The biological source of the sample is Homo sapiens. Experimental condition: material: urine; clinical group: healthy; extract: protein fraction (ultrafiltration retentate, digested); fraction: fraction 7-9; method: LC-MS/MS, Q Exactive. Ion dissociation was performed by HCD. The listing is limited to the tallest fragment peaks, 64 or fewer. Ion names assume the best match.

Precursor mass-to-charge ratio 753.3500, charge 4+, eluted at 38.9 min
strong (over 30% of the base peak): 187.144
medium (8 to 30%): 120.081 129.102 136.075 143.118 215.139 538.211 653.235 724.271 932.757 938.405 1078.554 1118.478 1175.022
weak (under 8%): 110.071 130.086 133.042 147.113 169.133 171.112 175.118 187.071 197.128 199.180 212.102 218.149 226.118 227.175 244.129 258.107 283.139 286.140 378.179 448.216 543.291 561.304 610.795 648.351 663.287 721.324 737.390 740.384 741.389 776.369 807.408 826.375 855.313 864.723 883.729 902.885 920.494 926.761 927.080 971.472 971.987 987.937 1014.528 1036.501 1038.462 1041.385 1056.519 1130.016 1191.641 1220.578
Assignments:
| m/z | ion |
|---|---|
| 147.113 | y(1) +K |
| 218.149 | y(2) +A |
| 378.179 | y(3) +C(+57.02) |
| 538.211 | y(4) +C(+57.02) |
| 653.235 | y(5) +D |
| 724.271 | y(6) +A |
| 855.313 | y(7) +M |
| 1041.385 | y(9) +GE |
| 902.885 | y(15)++ |
| 938.405 | y(16)++ +A |
| 987.937 | y(17)++ +V |
| 1038.462 | y(18)++ +T |
| 1118.478 | y(19)++ +C(+57.02) |
| 1175.022 | y(20)++ +L |
| 826.375 | y(21)+++ +K |
| 864.723 | y(22)+++ +D |
| 883.729 | y(23)+++ +G |
| 932.757 | y(24)+++ +F |
| 215.139 | b(2) +TL |
| 1036.501 | b(9) |
| 129.102 | y(1)-H2O |
| 130.086 | y(1)-NH3 |
| 197.128 | b(2)-H2O |
| 187.144 | a(2) |
| 143.118 | VA-CO internal |
| 171.112 | VA internal |
| 187.071 | GE internal |
| 244.129 | DK internal |
| 448.216 | FGDK internal |
| 120.081 | immonium F |
| 133.042 | immonium C(cam) |
| 136.075 | immonium Y |
Candidate: TLFGDKLC(+57.02)TVATLRETYGEMADC(+57.02)C(+57.02)AK
Assignment confidence: almost certain, 99%
Mods: carbamidomethylation on C8, carbamidomethylation on C23 and carbamidomethylation on C24; Calculated monoisotopic mass: 3009.3704 Da; Precursor mass error: +0.2 ppm; Cleavages seen: 18 of 25; Protein's organism: Homo sapiens